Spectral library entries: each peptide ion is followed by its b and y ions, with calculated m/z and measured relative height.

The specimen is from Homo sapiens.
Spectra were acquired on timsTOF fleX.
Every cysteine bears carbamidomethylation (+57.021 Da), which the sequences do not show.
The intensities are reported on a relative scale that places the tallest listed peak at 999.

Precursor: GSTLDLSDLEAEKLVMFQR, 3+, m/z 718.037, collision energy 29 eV
359.19	328	b4
450.25	246	y3
474.22	282	b5
525.79	439	y8^2+
561.31	410	y9^2+
581.29	39	y4
587.30	314	b6
674.34	264	b7
680.34	342	b13^2+
680.35	196	y5
682.37	168	y11^2+
739.89	271	y12^2+
783.40	450	y13^2+
789.36	243	b8
793.44	264	y6
839.95	375	y14^2+
897.46	999	y15^2+
921.53	118	y7
954.00	364	y16^2+
989.50	193	b18^2+
1004.52	339	y17^2+
1231.57	82	b12

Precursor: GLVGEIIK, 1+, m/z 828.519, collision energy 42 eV
260.20	277	y2
270.18	356	b3
373.28	446	y3
456.25	703	b5
559.34	455	y5
569.33	999	b6
658.41	633	y6
682.41	98	b7
771.50	84	y7

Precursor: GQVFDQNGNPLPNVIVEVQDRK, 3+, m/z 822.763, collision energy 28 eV
285.16	644	b3
493.79	999	y8^2+
547.25	355	b5
648.87	558	y11^2+
675.31	470	b6
753.94	565	y13^2+
789.35	355	b7
810.96	420	y14^2+
839.47	456	y15^2+
873.48	413	y7
896.49	601	y16^2+
960.42	376	b9
960.52	333	y17^2+
1091.57	362	y19^2+
1141.10	485	y20^2+
1160.59	181	b21^2+
1170.55	152	b11
1199.67	297	y10

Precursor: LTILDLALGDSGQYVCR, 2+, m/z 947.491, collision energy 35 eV
335.15	999	y2
434.22	680	y3
556.33	96	b5
597.28	691	y4
669.42	574	b6
725.34	648	y5
740.46	128	b7
782.36	978	y6
853.54	819	b8
869.39	839	y7
1025.59	638	b10
1041.44	839	y9
1112.62	786	b11
1154.53	234	y10
1225.56	361	y11
1338.65	106	y12
1559.83	457	b15

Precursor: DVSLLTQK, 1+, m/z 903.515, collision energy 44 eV
302.13	999	b3
376.22	494	y3
415.22	451	b4
489.30	730	y4
528.30	548	b5
602.39	548	y5
757.41	290	b7

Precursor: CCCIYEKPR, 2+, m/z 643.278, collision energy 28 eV
272.17	475	y2
321.07	333	b2
400.27	175	y3
481.10	399	b3
529.31	322	y4
692.37	999	y5
805.46	147	y6
886.29	251	b6
965.49	175	y7
1125.52	279	y8

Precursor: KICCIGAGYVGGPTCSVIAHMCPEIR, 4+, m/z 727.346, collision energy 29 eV
288.20	458	y2
402.20	301	b7^2+
402.22	161	b3
430.71	284	b8^2+
471.72	510	y7^2+
507.24	262	y8^2+
512.24	720	b9^2+
514.30	423	y4
561.78	257	b10^2+
562.25	284	b4
563.78	323	y9^2+
590.29	244	b11^2+
613.31	157	y10^2+
618.80	471	b12^2+
656.83	345	y11^2+
674.33	375	y5
675.33	83	b5
732.35	393	b6
736.84	275	y12^2+
787.37	310	y13^2+
797.86	331	b15^2+
803.39	118	b7
805.37	87	y6
835.89	506	y14^2+
860.41	741	b8
864.40	288	y15^2+
892.92	999	y16^2+
942.43	349	y7
942.45	615	y17^2+
1013.47	284	y8
1023.48	423	b9
1023.98	340	y18^2+
1088.01	301	y20^2+
1122.54	209	b10
1126.55	222	y9
1179.56	262	b11
1225.62	279	y10
1236.59	144	b12

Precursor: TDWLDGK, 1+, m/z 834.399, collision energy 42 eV
319.16	999	y3
403.16	309	b3
432.25	430	y4
516.25	227	b4
618.32	479	y5
631.27	471	b5
733.35	536	y6

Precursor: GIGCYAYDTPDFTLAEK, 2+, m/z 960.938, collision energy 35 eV
388.16	999	b4
460.28	364	y4
551.23	449	b5
622.27	457	b6
708.39	163	y6
785.33	534	b7
900.36	186	b8
920.47	294	y8
1001.40	387	b9
1021.52	372	y9
1136.55	387	y10
1299.61	434	y11
1370.65	457	y12
1645.72	170	b15

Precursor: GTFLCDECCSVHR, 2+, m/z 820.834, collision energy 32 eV
306.14	424	b3
312.18	287	y2
419.23	602	b4
498.28	753	y4
579.26	835	b5
658.31	602	y5
818.34	999	y6
823.33	890	b7
947.38	643	y7
1062.41	150	y8
1222.44	150	y9
1335.52	479	y10